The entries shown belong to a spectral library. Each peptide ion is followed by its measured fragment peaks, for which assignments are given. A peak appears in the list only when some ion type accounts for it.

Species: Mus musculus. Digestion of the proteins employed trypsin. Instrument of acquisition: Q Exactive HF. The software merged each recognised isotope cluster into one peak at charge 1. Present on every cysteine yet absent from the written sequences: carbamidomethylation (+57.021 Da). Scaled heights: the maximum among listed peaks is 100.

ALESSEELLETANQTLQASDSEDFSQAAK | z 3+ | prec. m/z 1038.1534
147.11 / 5 [y1], 157.13 / 8 [a2],
185.13 / 19 [b2], 218.15 / 7 [y2],
230.11 / 100 [internal-QT], 243.11 / 4 [internal-NQ],
289.19 / 7 [y3], 314.17 / 9 [b3],
400.22 / 3 [y4-NH3], 433.16 / 4 [internal-ESSE],
504.28 / 18 [y5], 599.27 / 5 [b6-H2O],
651.35 / 17 [y6], 683.30 / 9 [y13-H2O^2],
746.32 / 21 [b7], 766.37 / 19 [y7],
859.41 / 45 [b8], 895.41 / 8 [y8],
972.49 / 26 [b9], 982.45 / 21 [y9],
997.95 / 8 [y19-NH3^2], 1097.47 / 20 [y10],
1101.53 / 8 [b10], 1184.50 / 92 [y11],
1255.54 / 64 [y12], 1365.60 / 7 [y13-H2O],
1366.58 / 23 [y13-NH3], 1383.60 / 36 [y13],
1496.68 / 17 [y14], 1497.71 / 5 [b14-H2O]
Conf.: 99%